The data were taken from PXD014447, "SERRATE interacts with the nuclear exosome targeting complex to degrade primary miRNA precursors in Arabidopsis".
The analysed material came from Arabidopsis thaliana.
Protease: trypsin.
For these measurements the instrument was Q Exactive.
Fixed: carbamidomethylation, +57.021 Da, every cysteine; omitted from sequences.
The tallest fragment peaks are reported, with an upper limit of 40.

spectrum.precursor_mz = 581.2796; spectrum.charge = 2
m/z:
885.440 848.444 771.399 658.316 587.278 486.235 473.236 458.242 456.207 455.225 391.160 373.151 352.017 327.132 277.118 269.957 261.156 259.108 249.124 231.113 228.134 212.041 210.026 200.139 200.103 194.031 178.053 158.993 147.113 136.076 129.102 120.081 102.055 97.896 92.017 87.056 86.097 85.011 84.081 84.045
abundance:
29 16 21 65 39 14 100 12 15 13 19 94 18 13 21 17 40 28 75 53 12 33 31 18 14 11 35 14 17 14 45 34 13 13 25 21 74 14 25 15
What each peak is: 147.113: y1 +K, 261.156: y2 +N, 473.236: y4 +PD, 587.278: y5 +N, 658.316: y6 +A, 771.399: y7 +L, 885.440: y8 +N, 277.118: b2 +EF, 391.160: b3 +N, 129.102: y1-H2O, 455.225: y4-H2O, 456.207: y4-NH3, 259.108: b2-H2O, 373.151: b3-H2O, 486.235: b4-H2O, 102.055: a1, 249.124: a2, 200.139: internal NL-CO, 228.134: internal NL, 327.132: internal NPD, 84.045: imm E-H2O, 84.081: imm K-NH3, 86.097: imm L/I, 87.056: imm N, 120.081: imm F
Best hit: EFNLANPDNK
Assignment confidence: near certain
Other possibilities: nothing close
Modifications: none
Elemental formula: C50H76N14O18
Monoisotopic mass: 1160.5462 Da
Explained intensity: 73%
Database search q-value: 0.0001
Residues whose order the peaks leave open: E1-F2, P7-D8